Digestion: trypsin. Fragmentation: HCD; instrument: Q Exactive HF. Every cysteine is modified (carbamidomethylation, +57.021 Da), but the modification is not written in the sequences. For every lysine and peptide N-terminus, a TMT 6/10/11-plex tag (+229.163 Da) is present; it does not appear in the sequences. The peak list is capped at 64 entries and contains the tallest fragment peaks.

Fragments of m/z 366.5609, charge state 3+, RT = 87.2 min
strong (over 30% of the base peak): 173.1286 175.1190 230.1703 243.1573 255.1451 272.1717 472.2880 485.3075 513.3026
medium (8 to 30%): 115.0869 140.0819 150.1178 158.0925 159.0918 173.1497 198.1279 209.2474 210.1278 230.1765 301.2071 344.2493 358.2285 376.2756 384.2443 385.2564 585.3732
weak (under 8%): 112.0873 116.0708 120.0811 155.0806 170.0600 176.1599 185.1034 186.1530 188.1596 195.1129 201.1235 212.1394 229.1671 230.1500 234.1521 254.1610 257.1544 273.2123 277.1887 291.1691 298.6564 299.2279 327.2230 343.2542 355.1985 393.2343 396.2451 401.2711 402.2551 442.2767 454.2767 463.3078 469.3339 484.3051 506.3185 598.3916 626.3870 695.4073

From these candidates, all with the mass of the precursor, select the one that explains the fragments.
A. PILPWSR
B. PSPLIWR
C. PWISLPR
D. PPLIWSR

C; PWISLPR. How many b and y ions match? 2 for A, 2 for B, 8 for C and 2 for D.

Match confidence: near certain, 99%
Peak labels: 175.12: y1, 272.17: y2, 385.26: y3, 472.29: y4, 585.37: y5, 327.22: b1, 513.30: b2, 626.39: b3, 158.09: y1-NH3, 254.16: y2-H2O, 255.15: y2-NH3, 454.28: y4-H2O, 695.41: b4-H2O, 299.23: a1, 485.31: a2, 598.39: a3, 173.13: internal-IS-CO, 201.12: internal-IS, 112.09: imm(R-NH3), 159.09: imm(W), 230.17: whole tag